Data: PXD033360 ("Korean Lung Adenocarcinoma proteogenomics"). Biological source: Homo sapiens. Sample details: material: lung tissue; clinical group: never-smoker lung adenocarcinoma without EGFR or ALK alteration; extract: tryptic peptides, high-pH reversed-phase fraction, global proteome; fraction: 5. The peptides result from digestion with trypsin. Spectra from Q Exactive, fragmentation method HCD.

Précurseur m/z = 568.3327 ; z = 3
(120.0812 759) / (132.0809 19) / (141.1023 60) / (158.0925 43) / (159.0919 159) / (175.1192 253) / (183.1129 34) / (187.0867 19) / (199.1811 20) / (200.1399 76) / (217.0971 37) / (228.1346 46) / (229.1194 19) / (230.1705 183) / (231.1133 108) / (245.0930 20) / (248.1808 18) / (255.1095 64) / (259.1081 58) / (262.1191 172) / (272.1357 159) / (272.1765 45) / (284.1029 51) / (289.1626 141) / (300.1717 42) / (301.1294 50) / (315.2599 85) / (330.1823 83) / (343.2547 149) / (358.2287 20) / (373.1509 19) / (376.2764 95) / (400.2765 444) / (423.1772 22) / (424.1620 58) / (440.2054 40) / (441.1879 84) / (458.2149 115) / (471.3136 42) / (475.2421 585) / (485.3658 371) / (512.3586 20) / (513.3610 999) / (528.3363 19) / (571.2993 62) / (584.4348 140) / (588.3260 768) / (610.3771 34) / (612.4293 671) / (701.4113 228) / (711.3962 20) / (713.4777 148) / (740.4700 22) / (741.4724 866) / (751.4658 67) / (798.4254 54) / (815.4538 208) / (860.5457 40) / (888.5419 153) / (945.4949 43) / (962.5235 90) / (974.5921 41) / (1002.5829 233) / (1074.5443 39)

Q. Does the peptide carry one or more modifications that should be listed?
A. Modified: yes (a TMT 6/10/11-plex tag on the N-terminus).

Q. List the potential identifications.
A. [+229.1629]-LGLVEFNILWNR
Probability correct: 99%
Close rivals: n/a

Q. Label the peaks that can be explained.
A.
imm(F) 120.08
y1-NH3+ 158.09
imm(W) 159.09
y1+ 175.12
int. NI-CO 200.14
int. NI 228.13
int. VE 229.12
tag ion 230.17
int. FN 262.12
y2-NH3+ 272.14
int. LW-CO 272.18
y2+ 289.16
int. LW 300.17
int. WN 301.13
a1+ 315.26
b1+ 343.25
b2+ 400.28
y3-NH3+ 458.21
y3+ 475.24
a3+ 485.37
b3+ 513.36
y4-NH3+ 571.30
a4+ 584.43
y4+ 588.33
b4+ 612.43
y5+ 701.41
a5+ 713.48
b5+ 741.47
y6-NH3+ 798.43
y6+ 815.45
a6+ 860.55
b6+ 888.54
y7-NH3+ 945.49
y7+ 962.52
a7+ 974.59
b7+ 1002.58
y8-NH3+ 1074.54

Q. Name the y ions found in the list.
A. y1, y2, y3, y4, y5, y6 and y7.

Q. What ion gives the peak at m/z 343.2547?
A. The ion b1+ gives the peak at m/z 343.2547; it corresponds to the first residue (L), charge 1+.

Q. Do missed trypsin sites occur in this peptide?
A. No missed sites.

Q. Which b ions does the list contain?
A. b1, b2, b3, b4, b5, b6 and b7.